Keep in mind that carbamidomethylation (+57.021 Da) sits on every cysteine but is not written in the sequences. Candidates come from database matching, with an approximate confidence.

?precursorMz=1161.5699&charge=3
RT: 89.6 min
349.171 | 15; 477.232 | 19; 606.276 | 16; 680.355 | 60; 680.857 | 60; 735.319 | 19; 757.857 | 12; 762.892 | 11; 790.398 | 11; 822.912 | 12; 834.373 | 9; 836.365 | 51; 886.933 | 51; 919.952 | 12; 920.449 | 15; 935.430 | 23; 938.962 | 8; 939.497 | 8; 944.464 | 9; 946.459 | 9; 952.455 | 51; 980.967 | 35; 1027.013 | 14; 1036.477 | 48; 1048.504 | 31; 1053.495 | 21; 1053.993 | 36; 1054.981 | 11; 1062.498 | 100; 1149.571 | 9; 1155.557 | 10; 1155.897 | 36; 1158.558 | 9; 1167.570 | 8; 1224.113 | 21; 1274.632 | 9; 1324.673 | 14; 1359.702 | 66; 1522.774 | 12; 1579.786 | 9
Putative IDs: {"ASNKPVNEVMSSWTLQMGYPLLTVTEEQSDK": "99%"}
Mods: none; Formula: C151H240N38O52S2; Precursor mass error: +3.8 ppm; Matched intensity: 90%; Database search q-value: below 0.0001; Protein: Aminopeptidase (XAT740_LOCUS37109, A0A815PX16); Position in protein: 447-477; Measured neutral mass: 3481.688 Da
Assigned peaks:
349.171: y3
477.232: y4
606.276: y5
735.319: y6
836.365: y7
935.430: y8
1036.477: y9
1149.571: y10
1359.702: y12
680.355: y12^2
1522.774: y13
1579.786: y14
790.398: y14^2
919.952: y16^2
1027.013: y18^2
939.497: b9
822.912: b15^2
886.933: b16^2
952.455: b17^2
980.967: b18^2
1062.498: b19^2
1167.570: b21^2
1224.113: b22^2
1274.632: b23^2
1053.495: b10-NH3
757.857: b14-NH3^2
1053.993: b19-NH3^2
1158.558: b21-H2O^2
1155.557: parent-H2O^3
1155.897: parent-NH3^3
680.857: y12^2+i
920.449: y16^2+i

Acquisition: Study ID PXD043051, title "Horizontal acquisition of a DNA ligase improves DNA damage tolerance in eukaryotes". The specimen is from Adineta vaga. Sample conditions: material: whole animal soluble protein extract. Digest: trypsin. Instrument of acquisition: timsTOF Pro.